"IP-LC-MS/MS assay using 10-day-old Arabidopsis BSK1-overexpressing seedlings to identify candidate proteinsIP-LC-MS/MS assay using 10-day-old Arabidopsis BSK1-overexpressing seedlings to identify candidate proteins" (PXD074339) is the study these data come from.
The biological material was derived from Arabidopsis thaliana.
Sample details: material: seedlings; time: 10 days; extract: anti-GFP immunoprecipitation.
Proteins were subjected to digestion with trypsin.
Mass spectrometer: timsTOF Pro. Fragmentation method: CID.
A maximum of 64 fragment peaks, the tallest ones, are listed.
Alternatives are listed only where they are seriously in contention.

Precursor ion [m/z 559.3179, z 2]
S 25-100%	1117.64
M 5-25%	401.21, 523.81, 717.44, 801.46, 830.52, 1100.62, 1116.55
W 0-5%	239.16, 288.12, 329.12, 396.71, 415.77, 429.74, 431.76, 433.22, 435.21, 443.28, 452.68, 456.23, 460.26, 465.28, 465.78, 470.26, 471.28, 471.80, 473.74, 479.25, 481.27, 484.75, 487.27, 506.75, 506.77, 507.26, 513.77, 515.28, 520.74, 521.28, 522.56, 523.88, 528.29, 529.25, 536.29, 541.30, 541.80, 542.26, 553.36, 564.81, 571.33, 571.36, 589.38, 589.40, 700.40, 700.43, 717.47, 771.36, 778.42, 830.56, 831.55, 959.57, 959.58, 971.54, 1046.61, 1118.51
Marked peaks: {"589.38": "y5", "717.44": "y6", "830.52": "y7", "415.77": "y7++", "959.57": "y8", "1046.61": "y9", "523.81": "y9++", "288.12": "b3", "401.21": "b4", "971.54": "b9", "443.28": "y4-H2O", "571.36": "y5-H2O", "700.40": "y6-NH3", "471.28": "y8-H2O++", "515.28": "y9-NH3++", "1117.64": "precursor"}
Proposed peptide: ASELQKEGKK
Chance of being right: 90%
Alternatives: none
PTMs: none
Mass error: +6.6 ppm
Intensity explained: 56%
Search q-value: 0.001
Precursor neutral mass: 1116.621 Da
Stretches of unproven order: K6-K9